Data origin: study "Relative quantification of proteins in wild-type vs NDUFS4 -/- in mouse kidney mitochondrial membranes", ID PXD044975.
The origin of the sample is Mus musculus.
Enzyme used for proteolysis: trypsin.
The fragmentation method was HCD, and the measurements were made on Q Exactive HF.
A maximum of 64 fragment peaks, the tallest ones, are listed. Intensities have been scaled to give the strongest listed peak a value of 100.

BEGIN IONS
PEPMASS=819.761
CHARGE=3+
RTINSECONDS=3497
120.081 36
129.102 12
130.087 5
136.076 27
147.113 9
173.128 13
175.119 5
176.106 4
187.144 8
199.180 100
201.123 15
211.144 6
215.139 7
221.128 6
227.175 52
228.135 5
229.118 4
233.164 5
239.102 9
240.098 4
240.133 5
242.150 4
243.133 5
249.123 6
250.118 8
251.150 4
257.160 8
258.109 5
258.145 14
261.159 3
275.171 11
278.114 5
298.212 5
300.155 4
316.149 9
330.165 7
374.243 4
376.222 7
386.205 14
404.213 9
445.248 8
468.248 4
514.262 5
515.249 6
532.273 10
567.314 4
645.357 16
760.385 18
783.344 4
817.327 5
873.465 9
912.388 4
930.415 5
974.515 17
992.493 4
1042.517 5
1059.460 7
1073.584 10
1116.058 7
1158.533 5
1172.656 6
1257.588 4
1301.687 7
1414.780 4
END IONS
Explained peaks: y1 147.113; y2 275.171; y3 404.213; y4 532.273; y5 645.357; y6 760.385; y7 873.465; y8 974.515; y9 1073.584; y10 1172.656; y11 1301.687; y12 1414.780; y18++ 1042.517; y19++ 1116.058; b2 227.175; b3 374.243; y1-H2O 129.102; y1-NH3 130.087; y2-H2O 257.160; y2-NH3 258.145; y3-H2O 386.205; y4-H2O 514.262; y4-NH3 515.249; a2 199.180; internal VT-CO 173.128; internal TL-CO 187.144; internal VT 201.123; internal TL 215.139; internal FT-CO 221.128; internal EV 229.118; internal LF-CO 233.164; internal QE-H2O 240.098; internal IQ 242.150; internal LE 243.133; internal FT 249.123; internal HL 251.150; internal QE 258.109; internal LF 261.159; internal TLD 330.165; Imm-F 120.081
ID: ILFTGNMEHLEVVTLDIQEQK
Confidence: 0.99
Chemical formula: C109H177N27O35S
Intensity explained: 76%
Bonds covered: 14 of 20
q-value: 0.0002
Taxon: Mus musculus
Order taken from the database: T4-H9